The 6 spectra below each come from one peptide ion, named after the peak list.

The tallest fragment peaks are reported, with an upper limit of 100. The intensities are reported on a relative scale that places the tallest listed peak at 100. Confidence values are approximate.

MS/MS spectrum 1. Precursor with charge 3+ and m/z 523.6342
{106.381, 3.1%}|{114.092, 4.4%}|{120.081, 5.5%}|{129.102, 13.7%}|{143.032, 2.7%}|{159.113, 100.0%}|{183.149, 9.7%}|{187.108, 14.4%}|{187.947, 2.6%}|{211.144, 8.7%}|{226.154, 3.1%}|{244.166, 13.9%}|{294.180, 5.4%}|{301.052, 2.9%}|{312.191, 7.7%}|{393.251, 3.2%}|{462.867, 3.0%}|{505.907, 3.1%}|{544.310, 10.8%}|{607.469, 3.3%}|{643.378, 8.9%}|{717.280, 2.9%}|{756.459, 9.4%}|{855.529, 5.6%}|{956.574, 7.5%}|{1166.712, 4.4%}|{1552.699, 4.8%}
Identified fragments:
  244.17 y2
  544.31 y5
  643.38 y6
  756.46 y7
  855.53 y8
  956.57 y9
  1166.71 y11
  187.11 b2
  129.10 y1-H2O
  226.15 y2-H2O
  159.11 a2
  183.15 internal PL-CO
  211.14 internal PL
  294.18 internal PLT-H2O
  312.19 internal PLT
First choice: SVTDPLTVLVGDKPK
How sure: 0.99
Not ruled out: none
Bonds covered: 8 of 14 | Protein: Flagellar motor switch protein FliM (fliM, P23453) | Protein positions: 290-304 | Taxon: Bacillus subtilis | Order taken from the database: S1-V2, T3-D4, P5-L6, G11-K13, P14-K15

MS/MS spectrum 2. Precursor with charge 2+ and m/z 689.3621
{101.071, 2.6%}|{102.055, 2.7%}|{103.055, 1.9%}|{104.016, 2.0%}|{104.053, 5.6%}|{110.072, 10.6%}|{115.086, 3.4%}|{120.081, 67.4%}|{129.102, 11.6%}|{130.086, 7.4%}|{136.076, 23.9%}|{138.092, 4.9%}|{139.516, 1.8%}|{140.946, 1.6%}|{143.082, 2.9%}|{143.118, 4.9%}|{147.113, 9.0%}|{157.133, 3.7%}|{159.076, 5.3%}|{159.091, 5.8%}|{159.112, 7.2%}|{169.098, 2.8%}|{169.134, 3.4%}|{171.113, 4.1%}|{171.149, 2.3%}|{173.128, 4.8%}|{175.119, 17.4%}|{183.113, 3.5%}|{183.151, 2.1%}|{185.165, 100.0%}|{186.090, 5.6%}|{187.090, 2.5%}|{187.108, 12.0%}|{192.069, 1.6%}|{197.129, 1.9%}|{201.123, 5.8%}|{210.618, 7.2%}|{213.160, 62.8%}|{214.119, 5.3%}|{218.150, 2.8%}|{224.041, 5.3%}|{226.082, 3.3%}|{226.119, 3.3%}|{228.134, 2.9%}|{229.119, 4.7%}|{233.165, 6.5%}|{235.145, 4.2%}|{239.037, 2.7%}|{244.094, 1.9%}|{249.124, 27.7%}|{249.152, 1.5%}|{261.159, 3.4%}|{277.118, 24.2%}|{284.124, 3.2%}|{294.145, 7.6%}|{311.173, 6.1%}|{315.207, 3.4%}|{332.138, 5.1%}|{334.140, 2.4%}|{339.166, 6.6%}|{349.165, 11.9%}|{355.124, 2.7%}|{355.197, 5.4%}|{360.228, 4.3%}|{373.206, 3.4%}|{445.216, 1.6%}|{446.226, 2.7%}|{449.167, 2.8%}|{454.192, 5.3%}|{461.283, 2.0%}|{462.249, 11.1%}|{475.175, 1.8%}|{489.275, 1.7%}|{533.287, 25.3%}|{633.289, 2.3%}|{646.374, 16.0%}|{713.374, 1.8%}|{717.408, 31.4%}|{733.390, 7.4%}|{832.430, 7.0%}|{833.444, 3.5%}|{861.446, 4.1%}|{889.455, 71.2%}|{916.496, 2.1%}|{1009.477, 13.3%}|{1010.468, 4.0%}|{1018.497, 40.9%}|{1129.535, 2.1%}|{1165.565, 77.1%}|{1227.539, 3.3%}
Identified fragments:
  175.12 y1
  349.17 y2
  462.25 y3
  533.29 y4
  646.37 y5
  717.41 y6
  832.43 y7
  889.46 y8
  1018.50 y9
  1165.57 y10
  213.16 b2
  360.23 b3
  489.28 b4
  332.14 y2-NH3
  185.17 a2
  233.17 internal IF-CO
  244.09 internal GDA
  249.12 internal FE-CO
  261.16 internal IF
  277.12 internal FE
  334.14 internal FEG
  449.17 internal FEGD
  102.06 immonium E
  120.08 immonium F
First choice: VIFEGDALAIC[+71.0371]R
How sure: 0.90
Not ruled out: none
Protein: Putative RNA methyltransferase YpsC (ypsC, P50840) | Protein positions: 36-47 | Taxon: Bacillus subtilis

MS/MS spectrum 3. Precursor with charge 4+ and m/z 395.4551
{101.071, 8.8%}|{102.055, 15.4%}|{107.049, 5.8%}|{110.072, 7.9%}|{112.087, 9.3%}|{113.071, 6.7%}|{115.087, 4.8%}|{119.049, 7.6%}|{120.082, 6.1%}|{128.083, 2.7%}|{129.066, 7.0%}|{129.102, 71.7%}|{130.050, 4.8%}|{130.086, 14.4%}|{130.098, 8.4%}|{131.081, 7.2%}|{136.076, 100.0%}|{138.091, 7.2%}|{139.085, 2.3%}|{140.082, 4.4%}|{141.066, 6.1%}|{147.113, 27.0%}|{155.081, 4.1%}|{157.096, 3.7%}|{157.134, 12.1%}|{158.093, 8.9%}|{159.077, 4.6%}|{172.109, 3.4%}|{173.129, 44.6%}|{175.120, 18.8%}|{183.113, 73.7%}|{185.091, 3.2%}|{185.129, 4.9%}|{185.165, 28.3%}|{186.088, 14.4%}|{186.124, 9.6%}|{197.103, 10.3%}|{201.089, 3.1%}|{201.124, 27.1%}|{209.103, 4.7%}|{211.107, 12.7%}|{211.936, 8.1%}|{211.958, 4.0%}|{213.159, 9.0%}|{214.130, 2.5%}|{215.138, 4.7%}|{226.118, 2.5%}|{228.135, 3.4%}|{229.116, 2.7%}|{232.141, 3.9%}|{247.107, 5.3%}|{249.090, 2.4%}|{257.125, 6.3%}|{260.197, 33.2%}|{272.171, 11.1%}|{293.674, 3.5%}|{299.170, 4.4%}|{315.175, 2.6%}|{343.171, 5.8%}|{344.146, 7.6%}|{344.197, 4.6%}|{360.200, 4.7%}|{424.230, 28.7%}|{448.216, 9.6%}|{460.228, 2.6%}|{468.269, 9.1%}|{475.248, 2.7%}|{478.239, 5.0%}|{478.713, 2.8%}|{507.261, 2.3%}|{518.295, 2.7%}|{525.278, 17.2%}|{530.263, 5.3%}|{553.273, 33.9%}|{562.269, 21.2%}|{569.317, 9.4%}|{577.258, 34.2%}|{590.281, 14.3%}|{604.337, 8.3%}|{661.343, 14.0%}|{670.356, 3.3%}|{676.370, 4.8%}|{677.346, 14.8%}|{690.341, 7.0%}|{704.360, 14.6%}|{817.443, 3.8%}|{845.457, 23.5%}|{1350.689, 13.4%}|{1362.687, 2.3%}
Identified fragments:
  175.12 y1
  272.17 y2
  293.67 y5++
  344.20 y6++
  845.46 y8
  1350.69 y12
  229.12 b2
  158.09 y1-NH3
  468.27 y4-NH3
  569.32 y5-NH3
  670.36 y6-NH3
  211.11 b2-H2O
  424.23 b4-H2O
  553.27 b5-H2O
  102.06 a1
  201.12 a2
  315.18 internal TGR
  343.17 internal GRE
  112.09 immonium R-NH3
  136.08 immonium Y
First choice: EVGREYGTTTGRPR
How sure: 0.90
Not ruled out: none
Bonds covered: 6 of 13 | Protein: Adenylosuccinate synthetase (purA, A0A0C3JWT6) | Protein positions: 291-304 | Taxon: Bacillus subtilis | Order taken from the database: E1-V2, G3-Y6, G7-T8, T10-R12

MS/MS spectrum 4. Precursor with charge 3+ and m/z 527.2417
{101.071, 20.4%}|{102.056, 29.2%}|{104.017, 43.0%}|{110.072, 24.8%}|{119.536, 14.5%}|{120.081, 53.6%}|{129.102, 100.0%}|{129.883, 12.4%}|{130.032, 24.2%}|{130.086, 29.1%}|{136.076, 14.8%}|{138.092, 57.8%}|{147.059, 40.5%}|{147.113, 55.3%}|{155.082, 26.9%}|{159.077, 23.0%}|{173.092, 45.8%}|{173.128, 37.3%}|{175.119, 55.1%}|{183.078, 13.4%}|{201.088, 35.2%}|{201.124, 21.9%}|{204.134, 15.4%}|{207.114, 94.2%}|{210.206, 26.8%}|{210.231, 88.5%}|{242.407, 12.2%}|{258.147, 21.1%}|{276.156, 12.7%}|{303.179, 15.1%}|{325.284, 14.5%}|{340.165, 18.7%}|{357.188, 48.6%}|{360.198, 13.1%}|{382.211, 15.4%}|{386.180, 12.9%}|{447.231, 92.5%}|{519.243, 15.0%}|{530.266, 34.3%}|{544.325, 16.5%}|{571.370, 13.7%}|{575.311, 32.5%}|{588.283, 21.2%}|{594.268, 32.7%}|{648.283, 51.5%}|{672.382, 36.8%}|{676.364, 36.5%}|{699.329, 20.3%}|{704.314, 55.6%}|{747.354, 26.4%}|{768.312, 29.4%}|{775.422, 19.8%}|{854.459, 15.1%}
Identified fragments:
  175.12 y1
  360.20 y3
  447.23 y4
  594.27 y5
  768.31 y6
  386.18 b3
  699.33 b6
  530.27 y5-CH4SO
  704.31 y6-CH4SO
  101.07 immonium Q
  110.07 immonium H
  120.08 immonium F
First choice: FTHQGQIC[+71.0371]M[+15.9949]SANR
How sure: 0.90
Not ruled out: none
Protein: Benzaldehyde dehydrogenase YfmT (yfmT, O06478) | Protein positions: 280-292 | Taxon: Bacillus subtilis

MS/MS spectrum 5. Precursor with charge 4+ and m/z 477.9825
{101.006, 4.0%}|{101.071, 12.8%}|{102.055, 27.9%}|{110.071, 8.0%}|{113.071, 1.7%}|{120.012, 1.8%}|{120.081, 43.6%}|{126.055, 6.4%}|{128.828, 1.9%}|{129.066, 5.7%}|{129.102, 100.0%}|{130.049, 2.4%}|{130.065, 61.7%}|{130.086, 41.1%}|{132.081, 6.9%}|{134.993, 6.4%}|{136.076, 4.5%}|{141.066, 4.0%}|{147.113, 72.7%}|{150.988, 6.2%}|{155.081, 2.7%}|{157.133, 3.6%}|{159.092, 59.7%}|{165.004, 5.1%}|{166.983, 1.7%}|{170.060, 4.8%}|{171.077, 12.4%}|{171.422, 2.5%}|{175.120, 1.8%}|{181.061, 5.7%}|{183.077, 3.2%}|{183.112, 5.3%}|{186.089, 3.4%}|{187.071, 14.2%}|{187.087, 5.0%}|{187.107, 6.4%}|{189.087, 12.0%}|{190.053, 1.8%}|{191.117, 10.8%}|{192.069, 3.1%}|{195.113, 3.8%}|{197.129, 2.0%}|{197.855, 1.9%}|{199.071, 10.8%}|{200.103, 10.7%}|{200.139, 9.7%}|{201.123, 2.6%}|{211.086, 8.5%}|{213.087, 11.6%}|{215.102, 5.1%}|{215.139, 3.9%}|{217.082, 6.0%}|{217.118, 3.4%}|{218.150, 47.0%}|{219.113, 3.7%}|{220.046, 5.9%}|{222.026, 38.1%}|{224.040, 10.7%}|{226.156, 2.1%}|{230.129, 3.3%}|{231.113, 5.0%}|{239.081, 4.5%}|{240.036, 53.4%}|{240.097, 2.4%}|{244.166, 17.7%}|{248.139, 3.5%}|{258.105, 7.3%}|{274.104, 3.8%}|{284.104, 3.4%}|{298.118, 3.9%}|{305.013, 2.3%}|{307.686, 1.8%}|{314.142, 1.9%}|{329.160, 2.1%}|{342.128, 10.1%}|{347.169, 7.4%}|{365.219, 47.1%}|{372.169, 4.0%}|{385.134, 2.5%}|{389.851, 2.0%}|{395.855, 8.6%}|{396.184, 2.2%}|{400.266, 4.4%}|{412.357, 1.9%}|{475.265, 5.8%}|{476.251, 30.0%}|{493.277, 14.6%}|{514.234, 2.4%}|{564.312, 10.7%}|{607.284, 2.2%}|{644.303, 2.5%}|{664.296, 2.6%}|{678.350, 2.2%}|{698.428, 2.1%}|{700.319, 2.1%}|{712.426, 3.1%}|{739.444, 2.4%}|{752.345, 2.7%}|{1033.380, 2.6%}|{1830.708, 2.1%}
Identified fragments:
  147.11 y1
  218.15 y2
  365.22 y3
  183.11 y3++
  493.28 y4
  564.31 y5
  217.08 b2
  274.10 b3
  129.10 y1-H2O
  130.09 y1-NH3
  200.14 y2-H2O
  201.12 y2-NH3
  475.27 y4-H2O
  476.25 y4-NH3
  199.07 b2-H2O
  385.13 b4-H2O
  514.23 b9-H2O++
  664.30 b11-H2O++
  102.06 a1
  189.09 a2
  186.09 internal NA
  187.07 internal GE
  191.12 internal FA-CO
  200.10 internal AQ
  219.11 internal FA
  347.17 internal AQF
  372.17 internal WNA
  101.07 immonium Q
  120.08 immonium F
  159.09 immonium W
First choice: ESGEKKEQEWNAQFAK
How sure: 0.99
Not ruled out: none
Bonds covered: 7 of 15 | Protein: Transketolase (tkt, P45694) | Protein positions: 302-317 | Taxon: Bacillus subtilis | Order taken from the database: E1-S2, E4-N11

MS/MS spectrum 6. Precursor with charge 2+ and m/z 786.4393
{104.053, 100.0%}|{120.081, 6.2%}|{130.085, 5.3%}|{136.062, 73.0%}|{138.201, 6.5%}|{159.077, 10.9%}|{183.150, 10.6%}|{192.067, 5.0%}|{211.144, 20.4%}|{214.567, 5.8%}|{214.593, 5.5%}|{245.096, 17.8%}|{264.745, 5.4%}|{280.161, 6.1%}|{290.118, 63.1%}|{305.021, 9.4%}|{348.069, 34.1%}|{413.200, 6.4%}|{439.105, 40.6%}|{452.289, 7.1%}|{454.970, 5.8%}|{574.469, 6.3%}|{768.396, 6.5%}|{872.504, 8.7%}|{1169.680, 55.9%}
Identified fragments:
  872.50 y8
  1169.68 y11
  159.08 b2
  290.12 b3
  130.09 y1-NH3
  183.15 internal LP-CO
  211.14 internal LP
  413.20 internal PTVD
  104.05 immonium M
First choice: TGMLPTVDIIELAAK
How sure: 0.90
Not ruled out: none
Bonds covered: 4 of 14 | Protein: Pyridoxine kinase (pdxK, P39610) | Protein positions: 80-94 | Taxon: Bacillus subtilis | Order taken from the database: T1-G2, P5-V7, D8-K15

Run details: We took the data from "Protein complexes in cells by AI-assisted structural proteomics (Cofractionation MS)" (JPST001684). The sample was obtained from Bacillus subtilis subsp. subtilis str. 168. B. subtilis 168 cells crosslinked in cell with DSSO or untreated, lysed, native size-exclusion co-fractionation, trypsin digestion, C18 cleanup; label-free LC-MS/MS on Q Exactive HF with Ultimate 3000, 90 min gradient; MaxQuant peak lists. Digestion was done with trypsin.